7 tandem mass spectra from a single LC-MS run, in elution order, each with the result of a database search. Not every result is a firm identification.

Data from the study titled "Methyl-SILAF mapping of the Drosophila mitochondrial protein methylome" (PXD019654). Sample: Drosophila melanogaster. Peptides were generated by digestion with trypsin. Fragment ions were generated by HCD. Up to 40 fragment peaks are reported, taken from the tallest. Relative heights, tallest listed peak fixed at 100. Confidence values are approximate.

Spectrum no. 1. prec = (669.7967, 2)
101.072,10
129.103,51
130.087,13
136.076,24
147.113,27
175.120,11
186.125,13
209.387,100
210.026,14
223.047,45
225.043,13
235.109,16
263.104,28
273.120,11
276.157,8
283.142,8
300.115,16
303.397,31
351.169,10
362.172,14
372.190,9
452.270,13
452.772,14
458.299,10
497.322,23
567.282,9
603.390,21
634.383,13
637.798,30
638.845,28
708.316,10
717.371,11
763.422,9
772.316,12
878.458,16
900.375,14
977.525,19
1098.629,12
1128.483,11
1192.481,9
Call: C[Pyro-carbamidomethyl]RPLM[Oxidation]DQYEK
Certainty: moderate, 75%
Competing matches: nothing close
Peak annotations: y1 (147.113) | y2 (276.157) | y4 (567.282) | b2 (300.115) | b6 (772.316) | b7 (900.375) | b9 (1192.481) | y1-H2O (129.103) | y1-NH3 (130.087) | b6-CH4SO (708.316) | b9-CH4SO (1128.483) | parent-CH4SO²⁺ (637.798) | immonium Q (101.072) | immonium Y (136.076)

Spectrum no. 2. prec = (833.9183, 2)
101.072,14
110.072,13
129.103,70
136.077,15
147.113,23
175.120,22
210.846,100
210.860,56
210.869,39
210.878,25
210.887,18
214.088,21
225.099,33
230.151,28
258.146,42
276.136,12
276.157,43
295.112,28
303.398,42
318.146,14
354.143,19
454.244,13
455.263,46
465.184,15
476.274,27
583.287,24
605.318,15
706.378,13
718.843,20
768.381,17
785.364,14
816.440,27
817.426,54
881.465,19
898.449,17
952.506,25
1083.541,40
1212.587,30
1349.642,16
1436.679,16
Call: TKSHEMALYETVEK selected as M+1
Certainty: very high, 99%
Competing matches: nothing close
Peak annotations: y1 (147.113) | y2 (276.157) | y4 (476.274) | y5 (605.318) | y6 (768.381) | y7 (881.465) | y8 (952.506) | y9 (1083.541) | y10 (1212.587) | y11 (1349.642) | y12 (1436.679) | y12²⁺ (718.843) | b2 (230.151) | b4 (454.244) | b5 (583.287) | b7 (785.364) | b8 (898.449) | y1-H2O (129.103) | y2-H2O (258.146) | internal SH (225.099) | internal SHE (354.143) | immonium H (110.072) | immonium Y (136.077)

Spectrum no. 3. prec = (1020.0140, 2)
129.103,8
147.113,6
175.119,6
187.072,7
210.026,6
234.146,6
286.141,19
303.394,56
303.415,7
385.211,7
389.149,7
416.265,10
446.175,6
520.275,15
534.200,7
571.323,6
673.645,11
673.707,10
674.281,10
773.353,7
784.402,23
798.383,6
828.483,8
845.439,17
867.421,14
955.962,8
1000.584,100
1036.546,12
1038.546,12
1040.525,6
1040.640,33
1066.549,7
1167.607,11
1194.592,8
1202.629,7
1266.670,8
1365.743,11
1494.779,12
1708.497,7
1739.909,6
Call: GEVVC[Carbamidomethyl]EVVTAKPLDASQSK with a sodium ion in place of a proton (+21.982 Da) (unlocalised)
Certainty: high, 90%
Competing matches: nothing close
Peak annotations: y1 (147.113) | y2 (234.146) | y5 (520.275) | y8 (867.421) | y10 (1066.549) | y11 (1167.607) | y12 (1266.670) | y13 (1365.743) | y14 (1494.779) | b2 (187.072) | b3 (286.141) | b4 (385.211) | b6 (674.281) | b7 (773.353) | y1-H2O (129.103) | internal VC[Carbamidomethyl]E (389.149)

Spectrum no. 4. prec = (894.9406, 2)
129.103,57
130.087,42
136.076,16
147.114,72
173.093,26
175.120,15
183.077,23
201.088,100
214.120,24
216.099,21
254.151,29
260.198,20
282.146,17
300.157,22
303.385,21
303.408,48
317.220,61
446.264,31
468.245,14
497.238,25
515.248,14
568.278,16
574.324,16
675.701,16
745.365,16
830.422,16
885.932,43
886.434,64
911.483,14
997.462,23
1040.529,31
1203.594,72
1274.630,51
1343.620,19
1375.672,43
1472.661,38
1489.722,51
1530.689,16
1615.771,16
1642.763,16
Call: EAVNTAYETTLQEGLK + a sodium ion in place of a proton (+21.982 Da) (site open)
Certainty: high, 90%
Competing matches: nothing close
Peak annotations: y1 (147.114) | y2 (260.198) | y3 (317.220) | y4 (446.264) | y5 (574.324) | y9 (1040.529) | y10 (1203.594) | y11 (1274.630) | y12 (1375.672) | y13 (1489.722) | y13²⁺ (745.365) | y15²⁺ (830.422) | b2 (201.088) | b3 (300.157) | b5 (515.248) | b12 (1343.620) | b13 (1472.661) | b15 (1642.763) | y1-H2O (129.103) | y1-NH3 (130.087) | b2-H2O (183.077) | b3-H2O (282.146) | b5-H2O (497.238) | b6-H2O (568.278) | a2 (173.093) | parent-H2O²⁺ (885.932) | parent-NH3²⁺ (886.434) | internal VN (214.120) | internal NT (216.099) | immonium Y (136.076)

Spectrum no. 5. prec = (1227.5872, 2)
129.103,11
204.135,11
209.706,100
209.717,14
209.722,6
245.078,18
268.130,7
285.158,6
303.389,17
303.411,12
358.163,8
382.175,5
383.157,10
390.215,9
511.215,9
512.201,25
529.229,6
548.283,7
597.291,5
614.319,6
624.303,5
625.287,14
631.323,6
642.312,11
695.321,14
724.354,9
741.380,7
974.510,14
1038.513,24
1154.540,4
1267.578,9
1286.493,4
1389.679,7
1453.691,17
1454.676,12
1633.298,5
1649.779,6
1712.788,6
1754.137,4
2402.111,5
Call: QGVDEIVC[Carbamidomethyl]VSVNDPFVM[Oxidation]SAWGK selected as M+1
Certainty: very high, 99%
Competing matches: nothing close
Peak annotations: y2 (204.135) | y3 (390.215) | y5 (548.283) | y6 (695.321) | y9 (1038.513) | y11 (1267.578) | y13 (1453.691) | y15 (1712.788) | b3 (285.158) | b5 (529.229) | b6 (642.312) | b7 (741.380) | y1-H2O (129.103) | y6-CH4SO (631.323) | y9-CH4SO (974.510) | y13-CH4SO (1389.679) | y21-NH3²⁺ (1154.540) | b3-NH3 (268.130) | b4-H2O (382.175) | b4-NH3 (383.157) | b5-H2O (511.215) | b5-NH3 (512.201) | b6-H2O (624.303) | b6-NH3 (625.287) | b7-NH3 (724.354) | a6 (614.319) | internal DE (245.078) | internal DEI (358.163)

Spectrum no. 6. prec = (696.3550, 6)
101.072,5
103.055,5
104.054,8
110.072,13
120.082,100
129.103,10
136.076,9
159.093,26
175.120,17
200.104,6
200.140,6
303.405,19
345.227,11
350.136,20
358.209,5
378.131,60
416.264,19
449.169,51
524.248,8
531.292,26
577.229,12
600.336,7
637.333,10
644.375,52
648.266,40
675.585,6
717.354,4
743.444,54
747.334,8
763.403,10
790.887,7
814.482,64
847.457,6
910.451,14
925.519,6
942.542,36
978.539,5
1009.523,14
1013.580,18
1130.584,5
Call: RNPQTHLKDPDMFWDFLTLRPESAHQVC[Carbamidomethyl]ILFSDR selected as M+3
Certainty: low, 60%
Competing matches: nothing close
Peak annotations: y1 (175.120) | y4 (524.248) | y5 (637.333) | y7 (910.451) | y8 (1009.523) | b7 (847.457) | b12²⁺ (717.354) | b13²⁺ (790.887) | internal FSD (350.136) | immonium Q (101.072) | immonium M (104.054) | immonium H (110.072) | immonium F (120.082) | immonium W (159.093)

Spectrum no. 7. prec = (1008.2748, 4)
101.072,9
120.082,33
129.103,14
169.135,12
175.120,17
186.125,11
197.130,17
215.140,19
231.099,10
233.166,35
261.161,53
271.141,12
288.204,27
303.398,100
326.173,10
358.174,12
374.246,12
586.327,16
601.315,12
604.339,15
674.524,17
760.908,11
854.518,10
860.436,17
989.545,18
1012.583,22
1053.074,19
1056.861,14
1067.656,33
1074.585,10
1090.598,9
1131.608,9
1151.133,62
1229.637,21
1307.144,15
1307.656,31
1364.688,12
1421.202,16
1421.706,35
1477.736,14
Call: none found